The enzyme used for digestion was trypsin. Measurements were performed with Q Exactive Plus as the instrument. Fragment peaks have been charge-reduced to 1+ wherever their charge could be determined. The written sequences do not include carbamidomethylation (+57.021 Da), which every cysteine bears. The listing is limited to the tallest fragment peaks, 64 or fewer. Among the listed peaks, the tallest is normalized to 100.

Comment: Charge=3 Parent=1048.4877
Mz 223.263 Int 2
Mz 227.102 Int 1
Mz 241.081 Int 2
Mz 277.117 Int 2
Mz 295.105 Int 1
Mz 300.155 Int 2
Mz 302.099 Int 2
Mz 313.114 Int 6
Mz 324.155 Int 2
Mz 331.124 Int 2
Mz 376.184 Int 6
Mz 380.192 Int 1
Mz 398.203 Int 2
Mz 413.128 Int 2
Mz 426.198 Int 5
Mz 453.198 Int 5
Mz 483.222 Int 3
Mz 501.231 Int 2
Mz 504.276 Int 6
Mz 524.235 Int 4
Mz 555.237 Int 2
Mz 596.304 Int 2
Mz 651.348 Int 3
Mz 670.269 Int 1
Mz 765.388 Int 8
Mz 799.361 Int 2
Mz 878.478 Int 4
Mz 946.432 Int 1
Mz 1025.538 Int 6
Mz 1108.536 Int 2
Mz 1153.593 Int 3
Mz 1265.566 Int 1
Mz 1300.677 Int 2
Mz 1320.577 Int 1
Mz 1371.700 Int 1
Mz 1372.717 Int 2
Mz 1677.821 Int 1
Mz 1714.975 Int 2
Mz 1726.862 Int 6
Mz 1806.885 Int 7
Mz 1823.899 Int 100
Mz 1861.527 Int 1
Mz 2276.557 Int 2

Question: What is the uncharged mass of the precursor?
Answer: 3142.441 Da = 3 × (m/z − 1.00728).

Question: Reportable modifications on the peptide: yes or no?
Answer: No modifications to list.

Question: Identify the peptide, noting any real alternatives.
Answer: AVEGGSIEDADFEPPEEAFQFINFKNDK
Match confidence: 99%
Alternatives: none in contention

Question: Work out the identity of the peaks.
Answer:
- 376.184: y3
- 504.276: y4
- 651.348: y5
- 765.388: y6
- 878.478: y7
- 1025.538: y8
- 1153.593: y9
- 1300.677: y10
- 1371.700: y11
- 1726.862: y14
- 1823.899: y15
- 1265.566: y21(2+)
- 300.155: b3
- 501.231: b6
- 1320.577: b13
- 1806.885: y15-NH3
- 483.222: b6-H2O
- 596.304: b7-H2O
- 227.102: internal EP
- 277.117: internal FE
- 302.099: internal DAD
- 324.155: internal EPP
- 331.124: internal EGGS
- 453.198: internal EPPE
- 524.235: internal PPEEA